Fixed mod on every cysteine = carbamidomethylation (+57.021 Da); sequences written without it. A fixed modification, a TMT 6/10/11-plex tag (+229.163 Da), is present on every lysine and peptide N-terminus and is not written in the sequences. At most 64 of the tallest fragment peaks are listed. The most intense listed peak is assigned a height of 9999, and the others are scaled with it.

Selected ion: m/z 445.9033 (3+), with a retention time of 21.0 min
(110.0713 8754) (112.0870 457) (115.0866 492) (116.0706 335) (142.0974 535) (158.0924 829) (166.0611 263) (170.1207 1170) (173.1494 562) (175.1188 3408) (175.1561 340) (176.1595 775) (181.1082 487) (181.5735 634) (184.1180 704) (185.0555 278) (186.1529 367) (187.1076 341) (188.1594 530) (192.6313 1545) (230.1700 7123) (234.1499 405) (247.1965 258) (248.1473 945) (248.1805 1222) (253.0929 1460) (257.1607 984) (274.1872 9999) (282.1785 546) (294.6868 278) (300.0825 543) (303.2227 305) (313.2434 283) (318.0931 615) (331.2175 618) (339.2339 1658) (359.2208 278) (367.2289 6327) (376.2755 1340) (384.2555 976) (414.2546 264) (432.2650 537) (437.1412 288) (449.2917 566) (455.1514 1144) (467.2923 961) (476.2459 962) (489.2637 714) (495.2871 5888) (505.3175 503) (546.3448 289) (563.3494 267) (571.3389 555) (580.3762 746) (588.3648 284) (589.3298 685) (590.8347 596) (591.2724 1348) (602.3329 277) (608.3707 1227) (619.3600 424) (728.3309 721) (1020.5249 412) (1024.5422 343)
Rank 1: HQIHDSDVR (very strong, 99%)
Modifications: only the fixed ones; Explained intensity: 72%; From protein: Plexin-A1 (Plxna1, P70206); Residues the ladder does not order: S6-D7
Labelled peaks:
mz,ion
110.0713,imm. H
112.0870,imm. R-NH3
158.0924,y1-NH3
175.1188,y1
184.1180,b1^2
230.1700,whole tag
248.1473,b2^2
253.0929,internal HD
257.1607,y2-NH3
274.1872,y2
300.0825,internal DSD-H2O
318.0931,internal DSD
339.2339,a1
367.2289,b1
455.1514,internal HDSD
467.2923,a2
476.2459,y4
495.2871,b2
580.3762,a3
591.2724,y5
608.3707,b3
728.3309,y6

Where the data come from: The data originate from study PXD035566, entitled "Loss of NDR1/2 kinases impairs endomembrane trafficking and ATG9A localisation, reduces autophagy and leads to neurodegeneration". The sample was taken from Mus musculus. Conditions of this sample: strain: C57BL/6J background; material: hippocampus; time: postnatal day 20; extract: total proteome (phospho-enrichment flow-through), high-pH reversed-phase fraction; tmt mix: 5 control and 5 Ndr1/2 double knockout hippocampi; fraction: high-pH fraction 4. Digestion of the proteins employed trypsin. Fragmentation was carried out by HCD, with Orbitrap Eclipse as the instrument.